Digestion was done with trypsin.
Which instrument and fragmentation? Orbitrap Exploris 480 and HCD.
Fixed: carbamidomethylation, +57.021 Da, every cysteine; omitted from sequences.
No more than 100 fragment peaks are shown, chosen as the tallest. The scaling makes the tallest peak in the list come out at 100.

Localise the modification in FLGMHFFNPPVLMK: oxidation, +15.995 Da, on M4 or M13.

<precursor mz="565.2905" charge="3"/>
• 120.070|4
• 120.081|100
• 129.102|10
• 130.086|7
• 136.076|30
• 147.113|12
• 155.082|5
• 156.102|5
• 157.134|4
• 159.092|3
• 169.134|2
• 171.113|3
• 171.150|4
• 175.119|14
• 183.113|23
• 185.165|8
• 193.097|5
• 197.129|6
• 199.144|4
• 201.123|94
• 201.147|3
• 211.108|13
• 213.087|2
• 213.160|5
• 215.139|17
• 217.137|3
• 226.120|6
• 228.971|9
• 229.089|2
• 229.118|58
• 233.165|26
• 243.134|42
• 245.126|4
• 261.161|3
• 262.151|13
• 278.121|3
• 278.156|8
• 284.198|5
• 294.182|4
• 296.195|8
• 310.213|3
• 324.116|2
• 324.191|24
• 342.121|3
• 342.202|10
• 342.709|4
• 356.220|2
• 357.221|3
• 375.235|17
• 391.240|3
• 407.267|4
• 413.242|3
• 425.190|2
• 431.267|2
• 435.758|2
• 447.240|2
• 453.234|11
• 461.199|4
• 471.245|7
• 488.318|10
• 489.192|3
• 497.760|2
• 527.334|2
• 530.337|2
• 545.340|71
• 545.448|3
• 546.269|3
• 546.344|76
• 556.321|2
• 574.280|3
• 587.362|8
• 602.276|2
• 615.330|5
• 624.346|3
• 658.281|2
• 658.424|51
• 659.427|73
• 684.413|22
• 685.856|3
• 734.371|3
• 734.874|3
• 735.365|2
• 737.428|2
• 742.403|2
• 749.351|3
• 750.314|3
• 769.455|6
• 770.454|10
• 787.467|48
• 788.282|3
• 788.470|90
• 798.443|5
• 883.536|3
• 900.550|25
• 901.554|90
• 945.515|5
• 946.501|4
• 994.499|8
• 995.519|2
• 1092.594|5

Site = M4; peptide = FLGM[Oxidation]HFFNPPVLMK. The modification must be on M4, not on M13, to fit y2 at 278.156, y5 at 587.362 and y6 at 684.413.

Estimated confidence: firm, 99%
Marked peaks: 120.081 immonium F, 129.102 y1-H2O, 130.086 y1-NH3, 147.113 y1, 233.165 a2, 261.161 b2, 278.156 y2, 294.182 y5++, 342.709 y6++, 391.240 y3, 574.280 a5, 587.362 y5, 602.276 b5, 615.330 y10++, 684.413 y6, 749.351 b6, 798.443 y7, 945.515 y8, 1092.594 y9